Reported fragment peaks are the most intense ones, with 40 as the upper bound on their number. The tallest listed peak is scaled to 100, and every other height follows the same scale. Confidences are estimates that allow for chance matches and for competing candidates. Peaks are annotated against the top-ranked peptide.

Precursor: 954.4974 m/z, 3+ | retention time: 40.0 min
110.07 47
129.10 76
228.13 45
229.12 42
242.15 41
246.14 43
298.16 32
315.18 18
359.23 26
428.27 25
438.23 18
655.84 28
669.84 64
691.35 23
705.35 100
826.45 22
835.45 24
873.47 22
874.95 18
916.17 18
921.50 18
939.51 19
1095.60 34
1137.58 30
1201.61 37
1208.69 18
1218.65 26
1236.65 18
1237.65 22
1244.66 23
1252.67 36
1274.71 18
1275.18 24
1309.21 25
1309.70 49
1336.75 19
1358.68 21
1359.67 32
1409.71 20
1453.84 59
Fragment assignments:
438.23,y4
921.50,y9
1137.58,y11
1236.65,y12
1358.68,b12
129.10,y1-H2O
1218.65,y12-H2O
1201.61,y23-NH3++
1237.65,y12 iso1
1359.67,b12 iso1
Hits:
#1 VTELFEARNPSNPAVVSEIDGVVSFGK	60%
Measured neutral mass: 2860.470 Da

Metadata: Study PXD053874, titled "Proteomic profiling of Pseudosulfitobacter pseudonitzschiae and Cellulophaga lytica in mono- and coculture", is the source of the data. Species in the dataset: Cellulophaga lytica and Pseudosulfitobacter pseudonitzschiae. The sample was digested using trypsin. The measurements used Orbitrap Exploris 480 as the mass spectrometer and HCD for fragmentation.